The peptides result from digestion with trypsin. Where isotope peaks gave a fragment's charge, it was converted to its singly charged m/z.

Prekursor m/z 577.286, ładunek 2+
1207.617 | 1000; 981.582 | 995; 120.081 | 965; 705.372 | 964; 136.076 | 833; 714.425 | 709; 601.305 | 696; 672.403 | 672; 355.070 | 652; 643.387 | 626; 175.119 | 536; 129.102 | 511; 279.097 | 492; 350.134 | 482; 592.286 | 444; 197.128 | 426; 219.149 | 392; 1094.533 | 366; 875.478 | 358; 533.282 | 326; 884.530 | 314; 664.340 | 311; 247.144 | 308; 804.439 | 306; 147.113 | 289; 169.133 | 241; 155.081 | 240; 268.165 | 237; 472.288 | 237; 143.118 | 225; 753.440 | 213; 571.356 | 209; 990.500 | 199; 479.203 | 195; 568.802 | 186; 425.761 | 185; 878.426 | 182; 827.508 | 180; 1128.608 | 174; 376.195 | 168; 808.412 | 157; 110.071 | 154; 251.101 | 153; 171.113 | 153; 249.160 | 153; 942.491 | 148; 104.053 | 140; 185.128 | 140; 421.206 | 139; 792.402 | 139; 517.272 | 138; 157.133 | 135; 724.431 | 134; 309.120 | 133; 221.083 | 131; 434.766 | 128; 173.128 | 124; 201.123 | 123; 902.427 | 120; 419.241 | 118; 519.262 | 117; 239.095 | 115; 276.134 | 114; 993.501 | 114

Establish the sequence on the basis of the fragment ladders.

Precursor: m/z 577.286; charge: 2+; neutral mass: 1152.557 Da.

Take water plus a proton (19.018) as the start and read the y series from the C-terminus:
y1 175.119: +156.101 = R
y? 479.203: +304.084 = a stretch of undetermined residues
y? 592.286: +113.083 = L/I
y? 705.372: +113.086 = L/I
y? 804.439: +99.067 = V
y? 875.478: +71.039 = A
y? 990.500: +115.022 = D
Between the last y ion and the whole peptide (MH+): 163.06 = Y

b series, N-terminal end first, starting from the mass of a proton (1.007):
b2 279.097: +278.090 = a gap that could be D + Y, or F + M, or M + M(+15.99)
b3 350.134: +71.037 = A

These steps get as far as YDAVLL<304.084>R, leaving the gaps open. Read L as L or I.

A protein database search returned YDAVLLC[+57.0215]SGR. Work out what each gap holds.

304.084 = C[+57.0215]SG (calculated 304.084)
Its calculated mass is 1152.560 Da, and the precursor gives 1152.557.

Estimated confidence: very strong, 99%
Ion assignments:
175.119 y1
479.203 y4
592.286 y5
705.372 y6
804.439 y7
875.478 y8
990.500 y9
279.097 b2
350.134 b3
251.101 a2
136.076 Y immonium